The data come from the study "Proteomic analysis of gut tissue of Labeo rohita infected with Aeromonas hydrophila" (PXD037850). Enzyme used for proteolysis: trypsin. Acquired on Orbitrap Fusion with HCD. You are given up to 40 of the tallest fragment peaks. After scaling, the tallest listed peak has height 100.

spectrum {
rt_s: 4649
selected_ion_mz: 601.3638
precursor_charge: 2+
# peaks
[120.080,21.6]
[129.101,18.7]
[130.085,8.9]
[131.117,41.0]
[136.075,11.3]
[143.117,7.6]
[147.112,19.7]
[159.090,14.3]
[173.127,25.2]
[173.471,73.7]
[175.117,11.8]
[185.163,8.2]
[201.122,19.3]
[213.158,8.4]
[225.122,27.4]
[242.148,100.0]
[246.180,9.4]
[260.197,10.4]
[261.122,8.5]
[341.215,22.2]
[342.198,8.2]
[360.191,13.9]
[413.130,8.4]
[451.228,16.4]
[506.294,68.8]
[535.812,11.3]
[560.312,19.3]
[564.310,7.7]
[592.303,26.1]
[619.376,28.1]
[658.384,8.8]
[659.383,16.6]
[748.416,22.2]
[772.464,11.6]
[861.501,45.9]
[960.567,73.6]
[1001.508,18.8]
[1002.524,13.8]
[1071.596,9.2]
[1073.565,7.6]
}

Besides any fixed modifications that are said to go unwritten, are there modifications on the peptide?
No reportable modification.

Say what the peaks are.
147.112: y1
246.180: y2
506.294: y4
619.376: y5
748.416: y6
861.501: y7
960.567: y8
242.148: b2
341.215: b3
129.101: y1-H2O
130.085: y1-NH3
1071.596: y9-NH3
535.812: y9-H2O^2
225.122: b2-NH3
185.163: int VL-CO
213.158: int VL
261.122: int PY
342.198: int VLE
360.191: int PYV
136.075: immonium Y

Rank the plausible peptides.
- LQVLELPYVK 0.99
Likely co-fragmented peptide: QADDIVNWLK/2 at m/z 601.31, with y2 260.197, y4 560.312, y5 659.383, y6 772.464, y8 1002.524